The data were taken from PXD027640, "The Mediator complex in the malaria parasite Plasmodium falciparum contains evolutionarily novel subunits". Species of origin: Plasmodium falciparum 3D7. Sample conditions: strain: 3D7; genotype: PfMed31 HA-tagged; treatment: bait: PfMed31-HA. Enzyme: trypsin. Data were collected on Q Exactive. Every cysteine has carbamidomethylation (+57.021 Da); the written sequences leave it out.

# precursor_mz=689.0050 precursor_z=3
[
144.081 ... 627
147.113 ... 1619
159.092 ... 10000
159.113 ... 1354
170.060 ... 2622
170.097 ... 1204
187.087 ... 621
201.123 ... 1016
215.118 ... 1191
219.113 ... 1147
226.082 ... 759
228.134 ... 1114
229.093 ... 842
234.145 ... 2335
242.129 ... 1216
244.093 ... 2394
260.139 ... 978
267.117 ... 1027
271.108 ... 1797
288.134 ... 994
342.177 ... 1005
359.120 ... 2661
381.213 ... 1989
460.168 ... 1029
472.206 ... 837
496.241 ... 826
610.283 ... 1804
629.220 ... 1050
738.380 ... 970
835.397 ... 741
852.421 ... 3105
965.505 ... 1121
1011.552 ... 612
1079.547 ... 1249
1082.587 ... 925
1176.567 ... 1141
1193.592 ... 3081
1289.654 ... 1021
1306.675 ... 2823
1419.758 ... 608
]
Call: WTNEDILNNINKNDFSK
Match confidence: 0.99
Competing matches: none
Mods: none; Chemical formula: C90H137N25O31; Calculated monoisotopic mass: 2063.9912 Da; Error: +0.9 ppm; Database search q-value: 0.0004; Protein's organism: Plasmodium falciparum; Residues whose order the peaks leave open: W1-T2, N3-D5
Peak identities: [(147.113, "y1"), (234.145, "y2"), (381.213, "y3"), (496.241, "y4"), (610.283, "y5"), (738.380, "y6"), (852.421, "y7"), (965.505, "y8"), (1079.547, "y9"), (1193.592, "y10"), (1306.675, "y11"), (1419.758, "y12"), (288.134, "b2"), (835.397, "y7-NH3"), (1176.567, "y10-NH3"), (1289.654, "y11-NH3"), (629.220, "b5-NH3"), (260.139, "a2"), (226.082, "int NE-H2O"), (228.134, "int LN"), (229.093, "int NN"), (244.093, "int NE"), (342.177, "int LNN"), (359.120, "int NED"), (460.168, "int TNED"), (472.206, "int NEDI"), (159.092, "imm W")]